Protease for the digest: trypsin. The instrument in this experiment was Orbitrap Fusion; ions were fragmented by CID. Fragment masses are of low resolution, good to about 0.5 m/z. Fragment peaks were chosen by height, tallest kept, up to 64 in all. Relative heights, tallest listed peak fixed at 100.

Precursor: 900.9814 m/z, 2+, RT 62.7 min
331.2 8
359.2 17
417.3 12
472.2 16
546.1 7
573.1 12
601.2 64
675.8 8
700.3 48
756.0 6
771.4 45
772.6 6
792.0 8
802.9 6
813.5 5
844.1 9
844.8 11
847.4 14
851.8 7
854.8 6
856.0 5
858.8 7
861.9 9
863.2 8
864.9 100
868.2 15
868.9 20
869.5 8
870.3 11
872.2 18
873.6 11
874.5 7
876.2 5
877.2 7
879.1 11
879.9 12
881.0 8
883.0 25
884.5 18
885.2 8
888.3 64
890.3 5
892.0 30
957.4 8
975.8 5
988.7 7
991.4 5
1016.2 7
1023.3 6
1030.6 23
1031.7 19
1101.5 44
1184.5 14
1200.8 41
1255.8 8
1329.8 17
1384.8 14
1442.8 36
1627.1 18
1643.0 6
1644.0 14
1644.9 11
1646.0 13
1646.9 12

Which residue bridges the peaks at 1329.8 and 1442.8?
The peaks are 113.0 apart, matching leucine or isoleucine (L/I) with residue mass 113.1.

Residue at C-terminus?
R (arginine).

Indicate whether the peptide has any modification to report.
Yes, this peptide carries a TMT 6/10/11-plex tag on the N-terminus and acetylation on K9.

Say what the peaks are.
y3 417.3; y4 546.1; y9 1030.6; y10 1101.5; y11 1200.8; y12 1329.8; y13 1442.8; b1 359.2; b2 472.2; b4 700.3; b5 771.4; b7 957.4; b9 1184.5; b10 1255.8; b11 1384.8; y8-NH3 884.5; a1 331.2; b3 or y11++ 601.2; precursor-H2O++ 892.0

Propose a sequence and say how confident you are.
{"(+229.16)-ELEVAEGGK(+42.01)AELER": 0.99}

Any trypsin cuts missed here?
No.

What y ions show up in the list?
y3, y4, y9, y10, y11, y12 and y13.